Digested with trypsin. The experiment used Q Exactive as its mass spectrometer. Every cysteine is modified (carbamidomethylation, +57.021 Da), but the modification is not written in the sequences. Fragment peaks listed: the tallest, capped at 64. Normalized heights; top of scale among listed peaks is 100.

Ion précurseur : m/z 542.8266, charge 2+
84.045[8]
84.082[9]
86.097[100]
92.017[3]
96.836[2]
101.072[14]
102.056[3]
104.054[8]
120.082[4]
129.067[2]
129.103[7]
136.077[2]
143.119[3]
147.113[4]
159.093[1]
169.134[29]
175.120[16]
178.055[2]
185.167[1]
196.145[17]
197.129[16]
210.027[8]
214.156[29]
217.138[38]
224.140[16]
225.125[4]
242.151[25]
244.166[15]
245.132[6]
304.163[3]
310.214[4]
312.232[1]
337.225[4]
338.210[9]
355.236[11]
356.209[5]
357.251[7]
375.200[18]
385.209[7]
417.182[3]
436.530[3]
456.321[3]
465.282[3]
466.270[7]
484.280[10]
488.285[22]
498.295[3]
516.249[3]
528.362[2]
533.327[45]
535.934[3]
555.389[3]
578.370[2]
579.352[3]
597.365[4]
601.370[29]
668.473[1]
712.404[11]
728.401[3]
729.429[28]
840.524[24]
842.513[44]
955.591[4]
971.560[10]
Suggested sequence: IMGDLVVLPK 99%
Modifications: none | Elemental formula: C50H89N11O13S | Matched intensity: 35% | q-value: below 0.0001 | Measured neutral mass: 1083.639 Da | Order taken from the database: G3-D4
Peak assignments:
ion	m/z
y1	147.113
y2	244.166
y3	357.251
y4	456.321
y5	555.389
y6	668.473
y8	840.524
y9	971.560
b2	245.132
b4	417.182
b7	728.401
y1-18	129.103
a2	217.138
int VLP	310.214
int LVV	312.232
int GDLV	385.209
immonium K-17	84.082
immonium L/I	86.097
immonium M	104.054
Another precursor seems to contribute: QLLQLLAER [z=2] - y1 175.120, b2 242.151, y2 304.163, b3 355.236, y3 375.200, y4 488.285, y5 601.370, y6 729.429, y7 842.513, y8 955.591